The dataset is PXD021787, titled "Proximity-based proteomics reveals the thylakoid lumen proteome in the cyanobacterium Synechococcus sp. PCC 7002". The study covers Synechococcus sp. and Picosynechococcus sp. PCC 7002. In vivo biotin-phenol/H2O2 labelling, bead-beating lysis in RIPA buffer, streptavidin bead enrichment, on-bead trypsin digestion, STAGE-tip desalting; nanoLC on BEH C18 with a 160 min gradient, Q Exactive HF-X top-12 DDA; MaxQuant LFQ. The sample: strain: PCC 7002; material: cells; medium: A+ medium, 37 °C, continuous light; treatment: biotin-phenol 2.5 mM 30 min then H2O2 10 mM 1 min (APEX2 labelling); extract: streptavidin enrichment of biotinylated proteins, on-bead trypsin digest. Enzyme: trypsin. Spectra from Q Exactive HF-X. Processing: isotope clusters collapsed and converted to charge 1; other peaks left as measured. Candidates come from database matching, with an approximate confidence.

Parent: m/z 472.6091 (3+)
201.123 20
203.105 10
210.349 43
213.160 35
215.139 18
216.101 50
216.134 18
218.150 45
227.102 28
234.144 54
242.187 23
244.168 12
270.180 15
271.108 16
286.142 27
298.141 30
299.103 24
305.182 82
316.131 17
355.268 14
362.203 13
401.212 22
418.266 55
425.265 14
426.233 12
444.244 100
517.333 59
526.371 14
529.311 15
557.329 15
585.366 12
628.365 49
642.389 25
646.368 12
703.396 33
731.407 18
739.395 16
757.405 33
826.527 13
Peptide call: IKITEQGEVLASK
Confidence in the match: near certain
Mass error: +1.6 ppm
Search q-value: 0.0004
Observed mass: 1414.805 Da
Order not fixed by the main ion series: I1-K2, T4-E5, S12-K13
Ion assignments: 234.144 y2 | 305.182 y3 | 418.266 y4 | 517.333 y5 | 646.368 y6 | 703.396 y7 | 242.187 b2 | 355.268 b3 | 585.366 b5 | 216.134 y2-H2O | 201.123 y4-NH3(2+) | 628.365 y6-H2O